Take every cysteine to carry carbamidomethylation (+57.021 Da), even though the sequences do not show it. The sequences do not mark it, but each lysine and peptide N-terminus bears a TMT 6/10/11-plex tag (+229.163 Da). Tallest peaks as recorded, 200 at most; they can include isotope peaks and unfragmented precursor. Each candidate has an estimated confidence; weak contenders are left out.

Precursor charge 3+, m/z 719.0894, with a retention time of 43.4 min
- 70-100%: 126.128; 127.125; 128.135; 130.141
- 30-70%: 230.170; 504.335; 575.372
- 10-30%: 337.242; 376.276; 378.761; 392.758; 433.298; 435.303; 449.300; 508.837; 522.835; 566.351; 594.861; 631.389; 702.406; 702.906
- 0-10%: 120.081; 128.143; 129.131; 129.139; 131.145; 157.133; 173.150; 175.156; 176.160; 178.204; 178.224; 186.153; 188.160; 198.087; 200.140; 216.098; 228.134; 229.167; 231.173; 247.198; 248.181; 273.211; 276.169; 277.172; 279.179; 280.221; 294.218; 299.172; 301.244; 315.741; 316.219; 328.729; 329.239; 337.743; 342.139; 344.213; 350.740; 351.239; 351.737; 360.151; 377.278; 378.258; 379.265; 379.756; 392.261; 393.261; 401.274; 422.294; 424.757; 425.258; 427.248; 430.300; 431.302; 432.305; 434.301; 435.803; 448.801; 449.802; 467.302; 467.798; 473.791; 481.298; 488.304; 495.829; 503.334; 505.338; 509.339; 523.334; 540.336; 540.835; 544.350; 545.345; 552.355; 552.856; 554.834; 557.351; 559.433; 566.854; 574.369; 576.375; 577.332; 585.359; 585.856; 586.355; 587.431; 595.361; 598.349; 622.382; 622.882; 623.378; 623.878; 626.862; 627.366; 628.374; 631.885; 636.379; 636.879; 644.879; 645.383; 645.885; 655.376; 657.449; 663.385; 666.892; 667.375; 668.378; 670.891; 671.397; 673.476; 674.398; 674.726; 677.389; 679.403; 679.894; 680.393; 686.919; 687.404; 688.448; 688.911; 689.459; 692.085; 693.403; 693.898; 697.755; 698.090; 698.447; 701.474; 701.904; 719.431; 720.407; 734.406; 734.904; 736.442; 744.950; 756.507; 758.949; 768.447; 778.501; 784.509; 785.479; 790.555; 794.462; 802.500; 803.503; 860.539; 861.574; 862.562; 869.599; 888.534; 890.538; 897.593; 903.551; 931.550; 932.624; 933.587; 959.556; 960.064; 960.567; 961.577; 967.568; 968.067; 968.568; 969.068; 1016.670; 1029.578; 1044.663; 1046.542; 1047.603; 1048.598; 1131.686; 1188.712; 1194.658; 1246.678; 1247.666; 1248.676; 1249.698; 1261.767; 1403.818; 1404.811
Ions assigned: 120.08 is immonium F, 126.13 is reporter, 127.13 is reporter, 128.14 is reporter, 129.13 is reporter, 129.14 is reporter, 130.14 is reporter, 131.15 is reporter, 230.17 is whole tag, 231.17 is whole tag 13C, 294.22 is b1^2+, 299.17 is NIA internal, 351.24 is b2^2+, 360.15 is SGTN internal, 376.28 is y1, 377.28 is y1 13C, 424.76 is b3^2+, 425.26 is b3^2+ 13C, 433.30 is y2, 434.30 is y2 13C, 481.30 is b4^2+, 504.34 is y3, 505.34 is y3 13C, 554.83 is b5^2+, 559.43 is a1, 575.37 is y4, 576.38 is y4 13C, 587.43 is b1, 598.35 is b6^2+, 626.86 is b7^2+, 627.37 is b7^2+ 13C, 668.38 is b8-18^2+, 673.48 is a2, 677.39 is b8^2+, 697.76 is p-64^3+, 698.09 is p-64^3+ 13C, 701.47 is b2, 734.41 is b9^2+, 734.90 is b9^2+ 13C, 784.51 is b3-64, 785.48 is y6-17, 802.50 is y6, 803.50 is y6 13C, 897.59 is b4-64, 903.55 is y7, 960.57 is y8, 961.58 is y8 13C, 1044.66 is b5-64, 1047.60 is y9, 1048.60 is y9 13C, 1188.71 is b7-64
Ranked matches:
1. KNM[+15.9949]LFSGTNIAAGK, probability 99%
Formula: C87[13C]12H166N21[15N]3O26S
Calculated mass: 2154.2439 Da
Bonds covered: 13 of 13
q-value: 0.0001
Neutral mass: 2154.246 Da
Order taken from the database: none

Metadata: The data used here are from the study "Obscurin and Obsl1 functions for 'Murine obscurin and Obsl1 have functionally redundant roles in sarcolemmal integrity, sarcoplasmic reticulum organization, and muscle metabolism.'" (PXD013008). The analysed material came from Mus musculus. Conditions of this sample: run type: fraction series; material: soleus muscle. Proteolysis: trypsin. Instrument: LTQ Orbitrap Elite; fragmentation: HCD.